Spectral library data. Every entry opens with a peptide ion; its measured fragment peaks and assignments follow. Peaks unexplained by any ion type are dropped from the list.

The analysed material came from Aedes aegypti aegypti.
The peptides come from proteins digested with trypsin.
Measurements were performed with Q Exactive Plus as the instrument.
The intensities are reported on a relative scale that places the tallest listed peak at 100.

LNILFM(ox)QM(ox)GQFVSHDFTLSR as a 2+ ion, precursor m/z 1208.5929
120.081: 5 imm(F),
175.119: 25 y1,
200.139: 5 a2,
211.107: 5 b2-NH3,
228.134: 100 b2,
262.150: 28 y2,
276.101: 6 M(ox)Q internal,
295.111: 5 FM(ox) internal,
313.223: 8 a3,
341.218: 88 b3,
375.238: 15 y3,
408.193: 5 LFM(ox) internal,
426.306: 6 a4,
454.302: 19 b4,
476.282: 22 y4,
488.288: 14 NILF internal,
573.375: 5 a5,
584.346: 5 b5-NH3,
601.371: 11 b5,
623.350: 55 y5,
684.410: 6 b6-CH4SO,
738.377: 33 y6,
748.406: 6 b6,
826.381: 6 y14-NH3(2+),
875.436: 31 y7,
908.411: 7 y15(2+),
949.944: 17 y16-CH4SO(2+),
962.467: 81 y8,
981.946: 11 y16(2+),
1006.487: 15 y17-CH4SO(2+),
1038.487: 6 y17(2+),
1061.536: 29 y9,
1176.593: 51 precursor-CH4SO(2+),
1177.093: 82 precursor-CH4SO(2+) isotope,
1200.086: 8 precursor-NH3(2+),
1336.662: 9 y11,
1393.686: 43 y12,
1476.721: 21 y13-CH4SO,
1540.717: 11 y13,
1604.781: 13 y14-CH4SO,
1668.778: 10 y14,
1751.817: 15 y15-CH4SO,
1815.816: 6 y15,
1898.887: 14 y16-CH4SO,
1962.898: 5 y16
Estimated probability: 99%

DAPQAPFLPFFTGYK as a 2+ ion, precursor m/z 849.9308
101.071: 4 imm(Q),
120.081: 5 imm(F),
129.102: 3 y1-H2O,
136.076: 5 imm(Y),
141.102: 2 AP-CO internal,
147.113: 4 y1,
159.076: 4 a2,
169.097: 3 AP internal,
187.071: 3 b2,
198.123: 12 PQ-CO internal,
200.103: 3 QA internal,
217.133: 5 PF-CO internal,
226.118: 100 PQ internal,
245.128: 12 PF internal,
266.113: 2 b3-H2O,
284.123: 4 b3,
297.155: 70 APQ internal,
316.165: 3 APF internal,
358.211: 7 PFL internal,
367.197: 5 y3,
392.196: 5 PFF internal,
394.170: 5 b4-H2O,
396.189: 3 FFT internal,
412.182: 19 b4,
429.249: 2 APFL internal,
466.191: 4 b5-NH3,
468.245: 10 y4,
483.219: 17 b5,
493.245: 3 PFFT internal,
541.276: 2 PQAPF internal,
550.262: 2 PFFTG internal,
608.820: 2 y10(2+),
609.327: 3 y10(2+) isotope,
615.312: 9 y5,
654.360: 3 PQAPFL internal,
713.329: 5 PFFTGY internal,
748.386: 4 y13-NH3(2+),
749.398: 6 PFLPFF internal,
756.898: 4 y13(2+),
757.397: 4 y13(2+) isotope,
859.433: 64 y7,
972.516: 11 y8,
1119.587: 5 y9,
1198.632: 2 y10-H2O,
1216.638: 78 y10,
1287.675: 22 y11,
1398.708: 3 y12-NH3
Estimated probability: 99%

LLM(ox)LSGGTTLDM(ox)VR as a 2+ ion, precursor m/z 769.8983
175.119: 30 y1,
199.180: 41 a2,
227.175: 36 b2,
274.187: 14 y2,
348.159: 15 M(ox)LS internal,
374.210: 77 b3,
421.221: 18 y3,
536.248: 13 y4,
574.324: 14 b5,
750.388: 17 y6,
761.378: 18 precursor-NH3(2+),
844.454: 15 y8-CH4SO,
851.432: 14 y7,
901.474: 49 y9-CH4SO,
908.455: 25 y8,
965.470: 80 y9,
988.504: 77 y10-CH4SO,
1034.489: 15 y10-H2O,
1052.502: 100 y10,
1101.594: 36 y11-CH4SO,
1165.590: 49 y11,
1248.622: 15 y12-CH4SO,
1312.612: 12 y12
Estimated probability: 99%